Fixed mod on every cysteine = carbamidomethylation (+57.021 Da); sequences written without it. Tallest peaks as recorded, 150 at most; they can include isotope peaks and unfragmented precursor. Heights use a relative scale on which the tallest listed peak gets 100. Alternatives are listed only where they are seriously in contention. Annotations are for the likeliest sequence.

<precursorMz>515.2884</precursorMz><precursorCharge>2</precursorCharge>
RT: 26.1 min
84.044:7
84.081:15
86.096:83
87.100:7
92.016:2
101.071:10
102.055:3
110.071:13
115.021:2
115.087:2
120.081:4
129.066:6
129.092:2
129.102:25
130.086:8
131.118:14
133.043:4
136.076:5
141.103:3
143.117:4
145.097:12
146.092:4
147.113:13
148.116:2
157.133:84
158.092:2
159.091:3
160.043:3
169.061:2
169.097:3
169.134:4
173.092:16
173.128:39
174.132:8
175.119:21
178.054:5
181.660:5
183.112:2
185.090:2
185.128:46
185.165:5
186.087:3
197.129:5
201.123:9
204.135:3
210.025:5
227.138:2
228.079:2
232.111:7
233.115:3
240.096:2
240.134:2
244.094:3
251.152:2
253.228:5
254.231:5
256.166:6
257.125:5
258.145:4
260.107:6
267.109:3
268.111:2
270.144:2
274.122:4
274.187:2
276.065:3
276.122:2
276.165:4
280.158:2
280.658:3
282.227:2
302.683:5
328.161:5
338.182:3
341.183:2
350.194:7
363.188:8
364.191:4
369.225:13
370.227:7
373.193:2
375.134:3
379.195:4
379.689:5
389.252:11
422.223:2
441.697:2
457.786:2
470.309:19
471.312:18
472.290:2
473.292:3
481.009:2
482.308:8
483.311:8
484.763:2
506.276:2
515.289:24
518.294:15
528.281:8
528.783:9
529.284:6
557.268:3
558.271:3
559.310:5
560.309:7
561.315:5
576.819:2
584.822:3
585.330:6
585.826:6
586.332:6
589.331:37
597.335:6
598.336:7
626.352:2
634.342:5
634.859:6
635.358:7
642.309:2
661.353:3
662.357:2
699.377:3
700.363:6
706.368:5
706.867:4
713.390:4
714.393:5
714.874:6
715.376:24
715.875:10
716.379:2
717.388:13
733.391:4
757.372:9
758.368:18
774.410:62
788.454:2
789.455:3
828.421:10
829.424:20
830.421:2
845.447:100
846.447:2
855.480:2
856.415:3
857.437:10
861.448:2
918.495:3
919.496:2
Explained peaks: 175.119 y1 | 276.165 y2 | 389.252 y3 | 518.294 y4 | 589.331 y5 | 717.388 y6 | 774.410 y7 | 845.447 y8 | 185.128 b2 | 256.166 b3 | 158.092 y1-NH3 | 699.377 y6-H2O | 700.363 y6-NH3 | 350.194 y6-H2O^2+ | 379.195 y7-NH3^2+ | 828.421 y8-NH3 | 157.133 a2 | 515.289 precursor^2+ | 129.066 internal AG | 186.087 internal GQ | 257.125 internal AGQ | 328.161 internal AGQA | 84.044 imm(E-H2O) | 86.096 imm(L/I) | 101.071 imm(Q) | 102.055 imm(E) | 87.100 imm(L/I) iso1 | 846.447 y8 iso1
Top hit: ALAGQAELTR - 99%
Modified residues: none; Precursor error: +0.8 ppm; Share of listed intensity explained: 46%; Cleavages seen: 8 of 9; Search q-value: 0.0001
Apparently also in the isolation window: LCVLHEKTPVSEK [z=3] - 147.113 y1 | 274.122 b2 | 363.188 y3 | 373.193 b3 | 559.310 y5 | 788.454 y7

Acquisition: The sample comes from Mus musculus. Sample conditions: material: keratinocytes; genotype: Cre-inducible TurboID-MAP3K1 transgenic. Digestion enzyme: trypsin. Precursors were fragmented using HCD; instrument: Orbitrap Eclipse.